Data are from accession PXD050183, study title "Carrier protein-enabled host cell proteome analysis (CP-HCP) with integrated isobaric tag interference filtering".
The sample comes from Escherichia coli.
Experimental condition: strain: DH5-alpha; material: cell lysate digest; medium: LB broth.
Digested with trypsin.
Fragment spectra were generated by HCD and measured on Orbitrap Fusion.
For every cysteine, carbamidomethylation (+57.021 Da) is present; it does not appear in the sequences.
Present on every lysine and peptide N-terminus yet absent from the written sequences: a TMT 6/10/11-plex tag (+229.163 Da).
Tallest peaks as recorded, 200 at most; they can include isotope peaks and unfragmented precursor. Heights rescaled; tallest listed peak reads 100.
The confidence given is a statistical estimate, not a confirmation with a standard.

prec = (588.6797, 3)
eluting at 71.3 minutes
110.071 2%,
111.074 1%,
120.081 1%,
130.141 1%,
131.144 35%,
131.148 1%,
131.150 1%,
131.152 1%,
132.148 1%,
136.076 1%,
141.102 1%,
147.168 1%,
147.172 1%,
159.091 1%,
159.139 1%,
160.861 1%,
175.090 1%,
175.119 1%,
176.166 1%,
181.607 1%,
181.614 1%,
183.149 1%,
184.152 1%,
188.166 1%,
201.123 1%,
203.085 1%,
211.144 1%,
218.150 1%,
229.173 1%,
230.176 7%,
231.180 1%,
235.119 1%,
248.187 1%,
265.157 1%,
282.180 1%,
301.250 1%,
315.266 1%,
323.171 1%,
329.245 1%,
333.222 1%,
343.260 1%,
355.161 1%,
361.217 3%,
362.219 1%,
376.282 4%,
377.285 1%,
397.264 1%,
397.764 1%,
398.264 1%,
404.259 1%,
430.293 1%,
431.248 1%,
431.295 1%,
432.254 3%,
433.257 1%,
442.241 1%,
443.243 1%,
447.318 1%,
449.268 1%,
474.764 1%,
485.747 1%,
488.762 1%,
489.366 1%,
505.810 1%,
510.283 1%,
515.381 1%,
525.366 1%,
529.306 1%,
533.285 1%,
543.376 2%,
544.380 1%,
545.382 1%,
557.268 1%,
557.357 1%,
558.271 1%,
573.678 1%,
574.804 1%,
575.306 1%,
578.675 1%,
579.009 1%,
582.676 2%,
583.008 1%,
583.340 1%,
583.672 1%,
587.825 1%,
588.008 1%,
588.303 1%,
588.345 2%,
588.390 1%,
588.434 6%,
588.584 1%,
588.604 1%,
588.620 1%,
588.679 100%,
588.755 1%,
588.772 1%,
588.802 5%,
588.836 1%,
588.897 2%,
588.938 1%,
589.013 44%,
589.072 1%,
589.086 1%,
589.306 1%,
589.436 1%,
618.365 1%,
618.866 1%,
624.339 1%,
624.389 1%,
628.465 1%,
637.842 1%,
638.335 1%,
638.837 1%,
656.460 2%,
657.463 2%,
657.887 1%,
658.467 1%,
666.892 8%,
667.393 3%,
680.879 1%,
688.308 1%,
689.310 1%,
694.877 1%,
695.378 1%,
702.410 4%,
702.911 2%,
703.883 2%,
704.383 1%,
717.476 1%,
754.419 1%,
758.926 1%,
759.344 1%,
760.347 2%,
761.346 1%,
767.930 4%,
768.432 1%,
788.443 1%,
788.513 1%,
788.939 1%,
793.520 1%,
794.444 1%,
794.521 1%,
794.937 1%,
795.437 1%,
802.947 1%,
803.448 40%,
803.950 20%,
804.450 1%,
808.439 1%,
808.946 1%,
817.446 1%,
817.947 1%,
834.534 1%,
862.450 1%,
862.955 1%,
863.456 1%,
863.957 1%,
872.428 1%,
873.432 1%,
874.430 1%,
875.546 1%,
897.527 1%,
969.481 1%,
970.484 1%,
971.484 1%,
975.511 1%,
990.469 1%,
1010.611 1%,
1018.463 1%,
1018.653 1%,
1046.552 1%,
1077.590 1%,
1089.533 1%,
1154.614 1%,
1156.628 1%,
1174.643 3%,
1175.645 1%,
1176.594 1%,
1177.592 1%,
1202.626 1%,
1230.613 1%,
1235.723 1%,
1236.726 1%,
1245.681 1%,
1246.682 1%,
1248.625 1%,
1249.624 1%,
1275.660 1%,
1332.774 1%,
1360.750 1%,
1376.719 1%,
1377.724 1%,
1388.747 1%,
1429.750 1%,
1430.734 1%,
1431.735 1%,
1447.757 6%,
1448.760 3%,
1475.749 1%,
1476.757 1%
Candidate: MAPPQISAEVLK plus a sodium ion in place of a proton (+21.982 Da), site not determined
ID confidence: high
Could also be: none in contention
Measured neutral mass: 1763.017 Da
Peak labels: 376.282 (y1) | 489.366 (y2) | 897.527 (y6) | 449.268 (y6++) | 1010.611 (y7) | 505.810 (y7++) | 1235.723 (y9) | 618.365 (y9++) | 1332.774 (y10) | 666.892 (y10++) | 702.410 (y11++) | 361.217 (b1) | 432.254 (b2) | 529.306 (b3) | 754.419 (b5) | 1176.594 (b9) | 1275.660 (b10) | 1388.747 (b11) | 657.887 (y10-H2O++) | 333.222 (a1) | 404.259 (a2) | 1360.750 (a11) | 582.676 (prec-H2O+++) | 588.679 (prec+++) | 323.171 (internal PPQ) | 130.141 (reporter ion) | 131.144 (reporter ion) | 131.148 (reporter ion) | 131.150 (reporter ion) | 131.152 (reporter ion) | 362.219 (b1 isotope) | 377.285 (y1 isotope) | 433.257 (b2 isotope) | 583.008 (prec-H2O+++ isotope) | 583.340 (prec-H2O+++ 2nd isotope) | 583.672 (prec-H2O+++ 3rd isotope) | 618.866 (y9++ isotope) | 667.393 (y10++ isotope) | 702.911 (y11++ isotope) | 1177.592 (b9 isotope) | 1236.726 (y9 isotope)